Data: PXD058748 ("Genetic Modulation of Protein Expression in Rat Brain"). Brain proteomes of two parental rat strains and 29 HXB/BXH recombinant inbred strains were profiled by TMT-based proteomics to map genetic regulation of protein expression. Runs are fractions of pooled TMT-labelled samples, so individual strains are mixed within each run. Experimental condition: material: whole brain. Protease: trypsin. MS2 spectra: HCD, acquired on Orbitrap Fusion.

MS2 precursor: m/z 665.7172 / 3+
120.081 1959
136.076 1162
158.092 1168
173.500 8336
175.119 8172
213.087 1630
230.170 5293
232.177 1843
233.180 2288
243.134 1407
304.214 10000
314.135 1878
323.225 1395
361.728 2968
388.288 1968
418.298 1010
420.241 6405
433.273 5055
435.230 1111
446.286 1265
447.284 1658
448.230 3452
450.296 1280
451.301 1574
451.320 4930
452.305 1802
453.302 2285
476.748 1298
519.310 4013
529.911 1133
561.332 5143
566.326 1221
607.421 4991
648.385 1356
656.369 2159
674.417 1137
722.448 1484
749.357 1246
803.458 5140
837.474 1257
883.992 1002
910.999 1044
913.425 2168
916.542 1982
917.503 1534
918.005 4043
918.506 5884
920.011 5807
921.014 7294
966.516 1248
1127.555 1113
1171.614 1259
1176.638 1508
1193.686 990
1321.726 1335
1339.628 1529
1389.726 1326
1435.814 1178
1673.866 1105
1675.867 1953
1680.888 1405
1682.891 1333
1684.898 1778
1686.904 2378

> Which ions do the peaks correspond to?
175.119 is y1 +R, 607.421 is y2 +K(+304.21), 304.214 is y2^2, 722.448 is y3 +D, 361.728 is y3^2, 837.474 is y4 +D, 966.516 is y5 +E, 1321.726 is y8 +ELL, 433.273 is b1 +(+304.21)-Q, 561.332 is b2 +Q, 674.417 is b3 +L, 803.458 is b4 +E, 916.542 is b5 +L, 158.092 is y1-NH3

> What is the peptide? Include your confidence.
(+304.21)-QQLELLEDDK(+304.21)R
How sure: firm